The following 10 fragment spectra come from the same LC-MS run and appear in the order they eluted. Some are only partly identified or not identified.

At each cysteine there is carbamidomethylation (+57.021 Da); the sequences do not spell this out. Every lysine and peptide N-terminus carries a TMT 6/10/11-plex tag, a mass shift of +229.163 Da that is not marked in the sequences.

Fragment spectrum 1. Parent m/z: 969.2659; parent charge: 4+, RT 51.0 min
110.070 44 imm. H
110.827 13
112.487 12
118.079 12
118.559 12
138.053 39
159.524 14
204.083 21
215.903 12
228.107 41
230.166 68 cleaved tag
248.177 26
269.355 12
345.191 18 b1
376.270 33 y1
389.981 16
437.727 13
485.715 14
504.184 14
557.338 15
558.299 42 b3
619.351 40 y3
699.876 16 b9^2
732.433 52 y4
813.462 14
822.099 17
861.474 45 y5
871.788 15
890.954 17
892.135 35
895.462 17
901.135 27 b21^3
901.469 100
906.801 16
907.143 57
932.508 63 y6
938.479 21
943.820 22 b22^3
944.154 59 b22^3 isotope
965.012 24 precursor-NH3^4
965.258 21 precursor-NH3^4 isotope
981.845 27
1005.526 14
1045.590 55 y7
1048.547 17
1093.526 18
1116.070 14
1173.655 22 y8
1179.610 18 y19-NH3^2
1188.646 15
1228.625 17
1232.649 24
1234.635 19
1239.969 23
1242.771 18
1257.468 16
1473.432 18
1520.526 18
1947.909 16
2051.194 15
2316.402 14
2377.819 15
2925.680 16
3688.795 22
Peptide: DVNPGAKEETPGQRPVVTETHQLAELNEK
Reliability: fairly high

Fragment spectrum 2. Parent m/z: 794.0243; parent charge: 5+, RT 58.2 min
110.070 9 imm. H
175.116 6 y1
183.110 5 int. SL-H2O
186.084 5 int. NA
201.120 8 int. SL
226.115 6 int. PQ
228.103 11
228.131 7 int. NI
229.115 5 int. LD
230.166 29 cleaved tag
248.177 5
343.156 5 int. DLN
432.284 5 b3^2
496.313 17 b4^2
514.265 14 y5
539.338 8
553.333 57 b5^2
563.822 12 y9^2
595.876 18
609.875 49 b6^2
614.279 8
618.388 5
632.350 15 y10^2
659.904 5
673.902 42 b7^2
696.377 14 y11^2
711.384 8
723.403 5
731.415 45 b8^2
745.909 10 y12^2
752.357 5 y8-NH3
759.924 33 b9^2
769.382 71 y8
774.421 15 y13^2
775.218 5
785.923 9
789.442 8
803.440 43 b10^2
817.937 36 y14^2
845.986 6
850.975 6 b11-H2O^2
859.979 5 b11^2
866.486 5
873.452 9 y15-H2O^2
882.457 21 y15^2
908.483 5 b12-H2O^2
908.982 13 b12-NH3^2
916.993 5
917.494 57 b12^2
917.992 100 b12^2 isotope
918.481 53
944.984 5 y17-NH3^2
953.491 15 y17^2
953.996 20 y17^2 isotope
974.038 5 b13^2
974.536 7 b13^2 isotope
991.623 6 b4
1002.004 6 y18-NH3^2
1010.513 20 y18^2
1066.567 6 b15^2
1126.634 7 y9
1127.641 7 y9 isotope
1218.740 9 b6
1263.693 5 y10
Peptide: KIYQNIQDGSLDLNAAESGVQHKPSAPQGGR
Reliability: high

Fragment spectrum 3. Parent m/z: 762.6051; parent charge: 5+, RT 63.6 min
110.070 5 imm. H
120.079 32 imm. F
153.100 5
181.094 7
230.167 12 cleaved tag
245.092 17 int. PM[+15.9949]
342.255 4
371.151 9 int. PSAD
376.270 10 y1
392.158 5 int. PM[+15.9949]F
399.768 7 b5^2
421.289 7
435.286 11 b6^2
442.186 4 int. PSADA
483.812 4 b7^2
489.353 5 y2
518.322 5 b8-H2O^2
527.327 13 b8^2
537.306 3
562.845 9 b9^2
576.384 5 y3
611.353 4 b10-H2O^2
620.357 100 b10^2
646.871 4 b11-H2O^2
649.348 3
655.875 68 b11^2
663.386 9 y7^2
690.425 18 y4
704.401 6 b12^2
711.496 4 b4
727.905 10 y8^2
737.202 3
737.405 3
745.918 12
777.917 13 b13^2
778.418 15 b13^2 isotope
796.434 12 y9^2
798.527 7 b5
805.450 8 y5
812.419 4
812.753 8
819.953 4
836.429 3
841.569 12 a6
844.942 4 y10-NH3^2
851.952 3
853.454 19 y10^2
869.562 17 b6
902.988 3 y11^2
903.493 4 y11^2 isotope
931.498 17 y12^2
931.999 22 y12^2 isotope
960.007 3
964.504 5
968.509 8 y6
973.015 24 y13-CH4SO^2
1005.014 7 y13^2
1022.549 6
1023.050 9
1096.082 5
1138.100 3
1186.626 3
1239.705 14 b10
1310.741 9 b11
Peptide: RVIISAPSADAPM[+15.9949]FVM[+15.9949]GVNHEKYDNSLK
Reliability: high

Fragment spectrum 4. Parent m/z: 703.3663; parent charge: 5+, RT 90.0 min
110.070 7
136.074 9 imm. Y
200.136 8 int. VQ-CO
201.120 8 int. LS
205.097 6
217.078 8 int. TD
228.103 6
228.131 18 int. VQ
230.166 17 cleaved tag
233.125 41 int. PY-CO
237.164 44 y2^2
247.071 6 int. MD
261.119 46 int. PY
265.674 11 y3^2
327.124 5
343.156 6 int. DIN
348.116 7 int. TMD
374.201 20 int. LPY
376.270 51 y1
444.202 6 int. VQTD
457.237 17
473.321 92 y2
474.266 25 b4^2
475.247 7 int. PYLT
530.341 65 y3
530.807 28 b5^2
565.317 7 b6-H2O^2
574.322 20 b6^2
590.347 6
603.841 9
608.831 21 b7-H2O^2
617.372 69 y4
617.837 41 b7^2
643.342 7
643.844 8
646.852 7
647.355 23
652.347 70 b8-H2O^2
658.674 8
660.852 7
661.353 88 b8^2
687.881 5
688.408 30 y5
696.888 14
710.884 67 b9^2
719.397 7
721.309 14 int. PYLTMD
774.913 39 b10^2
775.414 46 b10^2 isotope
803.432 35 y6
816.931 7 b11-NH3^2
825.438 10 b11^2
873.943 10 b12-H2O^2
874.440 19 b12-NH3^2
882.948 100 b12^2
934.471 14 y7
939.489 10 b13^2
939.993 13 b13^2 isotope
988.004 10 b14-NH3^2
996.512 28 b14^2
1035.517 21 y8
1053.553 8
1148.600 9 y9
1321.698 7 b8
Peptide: AKCELSSSVQTDINLPYLTMDASGPK
Reliability: high

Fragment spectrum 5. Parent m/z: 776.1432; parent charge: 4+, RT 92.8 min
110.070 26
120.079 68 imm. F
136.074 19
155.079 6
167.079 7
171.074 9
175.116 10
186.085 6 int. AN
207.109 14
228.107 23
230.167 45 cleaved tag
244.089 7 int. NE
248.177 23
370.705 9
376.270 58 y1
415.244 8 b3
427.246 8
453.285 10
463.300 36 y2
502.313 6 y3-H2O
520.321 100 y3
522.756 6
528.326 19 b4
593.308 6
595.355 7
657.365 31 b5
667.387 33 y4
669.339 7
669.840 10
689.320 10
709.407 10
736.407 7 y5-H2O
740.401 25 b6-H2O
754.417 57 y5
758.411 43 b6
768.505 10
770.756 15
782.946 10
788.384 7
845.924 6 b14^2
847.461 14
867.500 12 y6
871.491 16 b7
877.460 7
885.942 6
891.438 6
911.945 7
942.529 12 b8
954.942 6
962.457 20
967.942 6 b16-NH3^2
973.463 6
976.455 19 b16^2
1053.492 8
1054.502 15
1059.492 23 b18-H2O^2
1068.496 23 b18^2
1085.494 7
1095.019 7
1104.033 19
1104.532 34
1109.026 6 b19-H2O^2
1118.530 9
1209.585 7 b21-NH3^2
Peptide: AGGIETIANEFSDRCTPSVISFGSK
Reliability: high

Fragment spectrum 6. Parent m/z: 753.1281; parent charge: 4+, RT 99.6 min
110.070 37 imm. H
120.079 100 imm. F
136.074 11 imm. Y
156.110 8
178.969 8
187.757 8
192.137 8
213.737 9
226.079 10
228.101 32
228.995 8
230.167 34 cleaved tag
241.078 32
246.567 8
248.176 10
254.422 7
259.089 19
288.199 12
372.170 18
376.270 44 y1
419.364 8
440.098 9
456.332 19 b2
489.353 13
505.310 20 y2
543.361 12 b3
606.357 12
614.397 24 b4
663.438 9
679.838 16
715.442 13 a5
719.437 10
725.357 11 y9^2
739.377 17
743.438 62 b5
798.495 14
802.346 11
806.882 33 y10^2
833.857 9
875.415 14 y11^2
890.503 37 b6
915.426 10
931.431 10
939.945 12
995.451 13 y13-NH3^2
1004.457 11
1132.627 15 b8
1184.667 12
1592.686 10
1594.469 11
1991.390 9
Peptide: LLSAEFLEQHYDRFFSEYEK
Reliability: high

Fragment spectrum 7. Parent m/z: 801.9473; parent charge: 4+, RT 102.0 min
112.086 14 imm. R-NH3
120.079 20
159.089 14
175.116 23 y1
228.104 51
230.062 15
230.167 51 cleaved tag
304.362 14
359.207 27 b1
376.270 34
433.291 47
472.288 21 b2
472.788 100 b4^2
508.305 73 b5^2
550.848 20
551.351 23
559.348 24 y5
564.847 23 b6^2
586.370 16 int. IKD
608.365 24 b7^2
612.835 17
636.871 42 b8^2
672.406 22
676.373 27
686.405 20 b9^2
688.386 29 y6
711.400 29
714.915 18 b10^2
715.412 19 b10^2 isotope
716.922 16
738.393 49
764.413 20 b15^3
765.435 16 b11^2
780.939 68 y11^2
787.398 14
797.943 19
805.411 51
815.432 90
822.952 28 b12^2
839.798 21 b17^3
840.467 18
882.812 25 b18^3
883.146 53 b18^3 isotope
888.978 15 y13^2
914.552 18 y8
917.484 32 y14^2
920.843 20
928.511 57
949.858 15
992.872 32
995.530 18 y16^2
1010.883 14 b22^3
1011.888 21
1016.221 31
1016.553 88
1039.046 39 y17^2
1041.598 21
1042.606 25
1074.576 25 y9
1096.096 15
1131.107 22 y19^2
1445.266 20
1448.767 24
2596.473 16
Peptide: EIKDAISGVGTDEKCLIEILASR
Reliability: high

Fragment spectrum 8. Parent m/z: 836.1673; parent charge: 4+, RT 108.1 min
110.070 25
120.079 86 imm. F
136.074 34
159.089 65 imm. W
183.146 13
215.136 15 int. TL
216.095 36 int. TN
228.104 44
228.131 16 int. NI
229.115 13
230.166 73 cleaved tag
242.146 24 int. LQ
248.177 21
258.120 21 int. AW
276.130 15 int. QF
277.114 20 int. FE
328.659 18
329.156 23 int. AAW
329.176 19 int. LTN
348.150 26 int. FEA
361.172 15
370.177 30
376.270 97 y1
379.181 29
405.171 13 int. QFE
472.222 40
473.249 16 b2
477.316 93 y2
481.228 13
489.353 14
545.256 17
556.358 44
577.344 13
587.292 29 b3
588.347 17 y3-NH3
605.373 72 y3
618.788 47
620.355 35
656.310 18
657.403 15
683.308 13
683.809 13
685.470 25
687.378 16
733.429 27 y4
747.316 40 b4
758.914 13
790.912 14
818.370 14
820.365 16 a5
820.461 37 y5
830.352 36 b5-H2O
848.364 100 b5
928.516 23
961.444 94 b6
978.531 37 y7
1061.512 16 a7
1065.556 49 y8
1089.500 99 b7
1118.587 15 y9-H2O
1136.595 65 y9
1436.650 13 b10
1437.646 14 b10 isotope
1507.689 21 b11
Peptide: NENCTLQFEAAWALTNIASGTSQQTK
Reliability: high

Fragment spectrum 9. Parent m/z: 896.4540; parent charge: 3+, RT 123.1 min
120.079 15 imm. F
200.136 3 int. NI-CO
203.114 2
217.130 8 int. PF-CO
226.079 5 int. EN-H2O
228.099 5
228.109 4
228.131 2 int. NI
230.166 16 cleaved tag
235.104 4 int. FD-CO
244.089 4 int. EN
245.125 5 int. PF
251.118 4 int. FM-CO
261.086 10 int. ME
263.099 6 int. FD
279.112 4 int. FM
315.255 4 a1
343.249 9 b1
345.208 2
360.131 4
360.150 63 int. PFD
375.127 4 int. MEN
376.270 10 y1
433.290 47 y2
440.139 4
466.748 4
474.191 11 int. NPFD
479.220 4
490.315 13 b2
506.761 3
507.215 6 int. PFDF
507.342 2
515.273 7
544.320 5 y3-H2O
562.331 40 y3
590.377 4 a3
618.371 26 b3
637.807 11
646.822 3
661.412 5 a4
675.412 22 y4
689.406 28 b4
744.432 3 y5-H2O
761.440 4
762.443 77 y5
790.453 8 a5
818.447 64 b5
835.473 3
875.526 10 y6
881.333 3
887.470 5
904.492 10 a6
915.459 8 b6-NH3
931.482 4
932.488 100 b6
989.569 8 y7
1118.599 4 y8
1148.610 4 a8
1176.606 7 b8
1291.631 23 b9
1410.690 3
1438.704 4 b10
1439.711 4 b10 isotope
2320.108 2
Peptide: IFQAENPFDFMENISLEGK
Reliability: high

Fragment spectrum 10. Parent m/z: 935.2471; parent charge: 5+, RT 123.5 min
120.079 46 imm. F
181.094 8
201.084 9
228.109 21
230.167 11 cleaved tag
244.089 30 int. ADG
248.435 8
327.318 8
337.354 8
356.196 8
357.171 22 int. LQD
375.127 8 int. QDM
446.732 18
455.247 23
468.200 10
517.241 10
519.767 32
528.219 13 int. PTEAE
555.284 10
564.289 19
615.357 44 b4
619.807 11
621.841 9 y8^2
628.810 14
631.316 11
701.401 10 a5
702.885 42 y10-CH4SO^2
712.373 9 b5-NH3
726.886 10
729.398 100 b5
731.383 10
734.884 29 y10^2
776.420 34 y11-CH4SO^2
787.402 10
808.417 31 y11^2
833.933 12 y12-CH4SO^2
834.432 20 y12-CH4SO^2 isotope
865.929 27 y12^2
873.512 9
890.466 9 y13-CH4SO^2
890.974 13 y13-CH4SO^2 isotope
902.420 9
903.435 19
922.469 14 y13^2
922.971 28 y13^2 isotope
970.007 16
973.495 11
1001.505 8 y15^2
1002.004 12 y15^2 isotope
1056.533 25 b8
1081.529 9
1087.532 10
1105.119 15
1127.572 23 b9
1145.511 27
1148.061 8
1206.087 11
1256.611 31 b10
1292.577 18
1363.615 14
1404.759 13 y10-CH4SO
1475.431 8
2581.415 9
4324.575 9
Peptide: SLGQNPTEAELQDMINEVDADGNGTIDFPEFLTMM[+15.9949]ARK
Reliability: low
Alternatives: SLGQNPTEAELQDMINEVDADGNGTIDFPEFLTM[+15.9949]MARK (low)
The peaks do not settle the modification site.

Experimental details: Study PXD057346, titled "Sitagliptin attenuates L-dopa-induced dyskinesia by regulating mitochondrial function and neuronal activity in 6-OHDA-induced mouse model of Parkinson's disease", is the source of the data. Organism of origin: Mus musculus. Conditions of this sample: run type: fraction series; material: striatum; mixed conditions: vehicle + L-dopa and sitagliptin + L-dopa; fraction: fraction 11. Protease: trypsin. The instrument in this experiment was Orbitrap Exploris 240; ions were fragmented by HCD.